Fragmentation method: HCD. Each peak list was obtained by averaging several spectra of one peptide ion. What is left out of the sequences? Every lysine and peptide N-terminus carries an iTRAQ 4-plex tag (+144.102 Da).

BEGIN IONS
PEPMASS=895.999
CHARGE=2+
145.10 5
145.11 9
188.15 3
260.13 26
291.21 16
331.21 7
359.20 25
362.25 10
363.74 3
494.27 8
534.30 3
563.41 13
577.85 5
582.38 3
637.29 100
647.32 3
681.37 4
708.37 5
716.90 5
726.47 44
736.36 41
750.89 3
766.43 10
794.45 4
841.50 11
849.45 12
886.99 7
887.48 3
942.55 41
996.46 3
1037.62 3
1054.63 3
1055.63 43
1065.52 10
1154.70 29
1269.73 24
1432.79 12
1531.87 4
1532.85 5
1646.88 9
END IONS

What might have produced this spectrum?
DVYDVLTDYKK
Match confidence: 99%
Alternatives: none in contention

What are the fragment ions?
637.29: b4; 726.47: y3; 1055.63: y6; 942.55: y5; 736.36: b5; 1154.70: y7; 260.13: b1; 359.20: b2; 1269.73: y8; 291.21: y1; 563.41: y2; 849.45: b6; 1432.79: y9; 841.50: y4; 1065.52: b8; 766.43: y10(2+); 145.11: cleaved tag; 494.27: a3; 331.21: a2; 886.99: prec-18(2+); 1532.85: y10+i; 577.85: y7(2+); 708.37: a5; 716.90: y9(2+); 1531.87: y10; 1037.62: y6-18; 750.89: b10(2+); 887.48: prec-17(2+)

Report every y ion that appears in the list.
y1, y2, y3, y4, y5, y6, y7, y8, y9 and y10.

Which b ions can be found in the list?
b1, b2, b4, b5, b6, b8 and b10.

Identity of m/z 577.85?
Identity of m/z 577.85: y7(2+) - the last 7 residues (VLTDYKK), charge 2+.